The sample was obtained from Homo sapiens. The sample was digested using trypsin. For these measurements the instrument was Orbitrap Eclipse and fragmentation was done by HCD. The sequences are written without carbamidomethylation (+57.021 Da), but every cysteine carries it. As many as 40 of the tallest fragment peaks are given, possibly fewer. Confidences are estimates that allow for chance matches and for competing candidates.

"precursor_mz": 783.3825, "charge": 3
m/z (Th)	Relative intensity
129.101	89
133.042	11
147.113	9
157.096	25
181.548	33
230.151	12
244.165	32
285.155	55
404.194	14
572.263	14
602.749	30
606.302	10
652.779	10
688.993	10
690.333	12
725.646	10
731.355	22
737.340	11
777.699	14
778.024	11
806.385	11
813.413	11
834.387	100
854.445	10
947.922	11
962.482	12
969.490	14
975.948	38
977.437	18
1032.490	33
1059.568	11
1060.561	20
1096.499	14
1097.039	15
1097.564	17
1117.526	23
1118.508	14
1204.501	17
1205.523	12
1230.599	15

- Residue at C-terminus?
  K, lysine.

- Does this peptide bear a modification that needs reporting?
  The answer is no.

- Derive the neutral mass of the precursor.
  Applying (m/z − 1.00728) × 3 yields 2347.126 Da.

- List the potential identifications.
  GVQLGGWRDGVCTKPMTTCPK
Posterior probability: 99%
Competing matches: none

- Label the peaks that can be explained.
  129.10 -> a2, 133.04 -> immonium C(cam), 147.11 -> y1, 157.10 -> b2, 230.15 -> int. TK, 244.17 -> y2, 285.16 -> b3, 404.19 -> y3, 606.30 -> y5, 690.33 -> y12^2+, 731.36 -> y19^3+, 737.34 -> y6, 777.70 -> precursor-NH3^3+, 834.39 -> y7, 962.48 -> y8, 969.49 -> b9, 975.95 -> y17^2+, 1032.49 -> y18^2+